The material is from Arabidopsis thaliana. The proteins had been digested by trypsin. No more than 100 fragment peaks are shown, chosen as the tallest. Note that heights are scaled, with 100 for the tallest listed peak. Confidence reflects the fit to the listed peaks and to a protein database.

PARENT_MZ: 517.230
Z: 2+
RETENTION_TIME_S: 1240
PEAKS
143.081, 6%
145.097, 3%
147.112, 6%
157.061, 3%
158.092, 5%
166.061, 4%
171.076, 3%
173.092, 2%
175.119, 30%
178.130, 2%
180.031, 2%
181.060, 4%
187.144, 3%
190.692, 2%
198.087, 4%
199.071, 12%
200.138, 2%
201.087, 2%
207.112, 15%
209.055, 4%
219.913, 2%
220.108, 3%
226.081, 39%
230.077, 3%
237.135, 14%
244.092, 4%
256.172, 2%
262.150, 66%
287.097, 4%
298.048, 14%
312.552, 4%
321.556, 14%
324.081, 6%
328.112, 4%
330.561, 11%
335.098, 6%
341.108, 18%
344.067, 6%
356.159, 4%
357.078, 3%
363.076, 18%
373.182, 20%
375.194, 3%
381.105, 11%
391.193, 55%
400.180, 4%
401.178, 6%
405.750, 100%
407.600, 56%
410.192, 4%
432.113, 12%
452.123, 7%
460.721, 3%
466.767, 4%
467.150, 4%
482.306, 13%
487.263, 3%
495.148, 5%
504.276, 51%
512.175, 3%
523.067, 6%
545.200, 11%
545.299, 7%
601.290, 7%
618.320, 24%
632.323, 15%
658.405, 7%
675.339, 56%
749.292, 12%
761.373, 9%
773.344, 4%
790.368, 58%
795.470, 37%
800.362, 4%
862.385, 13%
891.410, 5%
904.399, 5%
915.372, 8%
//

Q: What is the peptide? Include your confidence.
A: ENDGNLESR
Conf.: 99%

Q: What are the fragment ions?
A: 175.119 -> y1, 262.150 -> y2, 391.193 -> y3, 504.276 -> y4, 618.320 -> y5, 675.339 -> y6, 790.368 -> y7, 244.092 -> b2, 158.092 -> y1-NH3, 373.182 -> y3-H2O, 601.290 -> y5-NH3, 773.344 -> y7-NH3, 226.081 -> b2-H2O, 341.108 -> b3-H2O, 512.175 -> b5-H2O, 230.077 -> internal-ND, 287.097 -> internal-NDG, 400.180 -> internal-DGNL

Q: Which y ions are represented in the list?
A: y1, y2, y3, y4, y5, y6 and y7.